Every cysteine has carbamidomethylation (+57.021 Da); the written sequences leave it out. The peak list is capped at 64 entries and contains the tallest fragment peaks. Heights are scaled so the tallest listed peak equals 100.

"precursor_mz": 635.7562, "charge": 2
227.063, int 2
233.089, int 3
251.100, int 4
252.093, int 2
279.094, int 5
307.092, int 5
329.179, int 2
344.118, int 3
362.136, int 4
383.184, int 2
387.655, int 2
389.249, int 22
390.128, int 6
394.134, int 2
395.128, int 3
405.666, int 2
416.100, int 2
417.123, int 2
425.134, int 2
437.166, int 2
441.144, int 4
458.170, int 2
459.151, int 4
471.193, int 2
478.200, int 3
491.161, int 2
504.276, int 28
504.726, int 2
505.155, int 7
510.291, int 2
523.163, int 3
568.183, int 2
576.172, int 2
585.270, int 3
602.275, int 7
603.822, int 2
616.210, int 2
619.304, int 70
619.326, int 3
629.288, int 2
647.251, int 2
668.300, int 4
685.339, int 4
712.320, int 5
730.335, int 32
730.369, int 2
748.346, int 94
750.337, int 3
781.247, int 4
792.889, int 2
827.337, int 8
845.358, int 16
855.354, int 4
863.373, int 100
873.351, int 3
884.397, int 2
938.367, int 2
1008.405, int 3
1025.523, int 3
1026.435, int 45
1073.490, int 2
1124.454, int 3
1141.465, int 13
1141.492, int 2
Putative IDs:
1) EDYDEDDTLR (prob. 0.99)
Elemental formula: C51H75N13O25 | Precursor error: -1.5 ppm | Explained intensity: 76% | Measured neutral mass: 1269.498 Da | Residues whose order the peaks leave open: T8-R10
Explained peaks:
| m/z | ion |
|---|---|
| 389.249 | y3+ |
| 504.276 | y4+ |
| 619.304 | y5+ |
| 748.346 | y6+ |
| 863.373 | y7+ |
| 1026.435 | y8+ |
| 1141.465 | y9+ |
| 523.163 | b4+ |
| 602.275 | y5-NH3+ |
| 730.335 | y6-H2O+ |
| 845.358 | y7-H2O+ |
| 227.063 | b2-H2O+ |
| 390.128 | b3-H2O+ |
| 505.155 | b4-H2O+ |

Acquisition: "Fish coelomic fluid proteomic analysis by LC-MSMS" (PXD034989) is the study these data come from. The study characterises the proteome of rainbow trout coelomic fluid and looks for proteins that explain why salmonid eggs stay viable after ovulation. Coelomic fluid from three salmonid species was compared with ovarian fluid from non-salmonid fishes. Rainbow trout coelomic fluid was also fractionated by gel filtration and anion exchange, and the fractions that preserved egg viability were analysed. Digested with trypsin. Which instrument? timsTOF Pro.